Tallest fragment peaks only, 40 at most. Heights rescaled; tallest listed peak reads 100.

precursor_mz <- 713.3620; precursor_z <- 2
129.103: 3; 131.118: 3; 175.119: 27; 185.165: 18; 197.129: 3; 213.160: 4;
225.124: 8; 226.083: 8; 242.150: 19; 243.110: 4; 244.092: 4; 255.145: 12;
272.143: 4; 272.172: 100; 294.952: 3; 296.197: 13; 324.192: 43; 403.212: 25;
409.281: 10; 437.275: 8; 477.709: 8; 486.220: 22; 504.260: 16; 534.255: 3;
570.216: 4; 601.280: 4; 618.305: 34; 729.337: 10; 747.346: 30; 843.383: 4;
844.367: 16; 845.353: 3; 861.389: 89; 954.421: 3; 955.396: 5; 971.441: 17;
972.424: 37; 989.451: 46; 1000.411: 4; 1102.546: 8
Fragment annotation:
175.119,y1
272.172,y2
403.212,y3
504.260,y4
618.305,y5
747.346,y6
861.389,y7
989.451,y8
225.124,b2
324.192,b3
437.275,b4
255.145,y2-17
601.280,y5-17
729.337,y6-18
843.383,y7-18
844.367,y7-17
971.441,y8-18
972.424,y8-17
486.220,y8-18^2+
197.129,a2
296.197,a3
409.281,a4
185.165,IV-28 internal
213.160,IV internal
226.083,NE-18 internal
242.150,IQ internal
243.110,QN internal
244.092,NE internal
Plausible peptides:
#1 [-17.0265]-QIVIQNENTMPR, probability 0.99
Calculated mass: 1424.7082 Da; Error: +0.9 ppm; Explained intensity: 92%; Bond coverage: 10 of 11; Residues whose order the peaks leave open: Q1-I2

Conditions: The sample was sourced from Homo sapiens. The peptides come from proteins digested with trypsin. Note that fragmentation was by HCD.